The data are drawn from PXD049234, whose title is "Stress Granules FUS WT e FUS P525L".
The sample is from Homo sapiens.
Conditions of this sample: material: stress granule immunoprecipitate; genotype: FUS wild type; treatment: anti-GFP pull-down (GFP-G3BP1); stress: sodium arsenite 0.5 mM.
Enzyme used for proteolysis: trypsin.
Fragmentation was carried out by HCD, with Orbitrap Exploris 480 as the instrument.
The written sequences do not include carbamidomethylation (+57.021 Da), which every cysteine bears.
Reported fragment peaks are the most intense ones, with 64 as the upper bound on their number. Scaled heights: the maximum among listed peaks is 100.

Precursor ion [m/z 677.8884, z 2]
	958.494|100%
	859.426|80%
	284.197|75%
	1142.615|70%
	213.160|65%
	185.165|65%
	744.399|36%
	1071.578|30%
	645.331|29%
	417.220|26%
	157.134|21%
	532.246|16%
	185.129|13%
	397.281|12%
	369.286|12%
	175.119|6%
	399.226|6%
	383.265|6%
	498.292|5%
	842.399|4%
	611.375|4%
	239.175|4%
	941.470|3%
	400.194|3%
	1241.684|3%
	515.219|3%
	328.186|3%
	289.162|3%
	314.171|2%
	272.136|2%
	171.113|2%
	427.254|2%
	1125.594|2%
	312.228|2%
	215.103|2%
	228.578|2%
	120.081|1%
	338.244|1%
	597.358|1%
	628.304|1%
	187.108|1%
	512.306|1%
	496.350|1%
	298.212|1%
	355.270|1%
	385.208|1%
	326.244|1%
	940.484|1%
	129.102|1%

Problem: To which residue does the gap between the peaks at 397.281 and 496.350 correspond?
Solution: Here the gap is 99.069, a match for valine (V) with its residue mass of 99.068.

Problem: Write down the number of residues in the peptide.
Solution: 12 residues.

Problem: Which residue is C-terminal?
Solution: Arginine [R].

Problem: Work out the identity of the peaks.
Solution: 175.119 y1+, 289.162 y2+, 417.220 y3+, 532.246 y4+, 645.331 y5+, 744.399 y6+, 859.426 y7+, 958.494 y8+, 1071.578 y9+, 1142.615 y10+, 1241.684 y11+, 213.160 b2+, 284.197 b3+, 397.281 b4+, 496.350 b5+, 611.375 b6+, 272.136 y2-NH3+, 400.194 y3-NH3+, 515.219 y4-NH3+, 628.304 y5-NH3+, 842.399 y7-NH3+, 940.484 y8-H2O+, 941.470 y8-NH3+, 1125.594 y10-NH3+, 185.165 a2+, 369.286 a4+, 157.134 internal AI-CO, 171.113 internal VA, 185.129 internal AI, 187.108 internal VD-CO, 215.103 internal VD, 314.171 internal VDV, 328.186 internal IVD, 383.265 internal VAIV, 399.226 internal AIVD, 427.254 internal IVDV

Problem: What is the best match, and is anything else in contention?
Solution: LVAIVDVIDQNR
Reliability: 99%

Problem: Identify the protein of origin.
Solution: Large ribosomal subunit protein eL14 (RPL14, P50914), residues 24 to 35.

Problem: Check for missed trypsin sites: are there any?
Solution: Zero.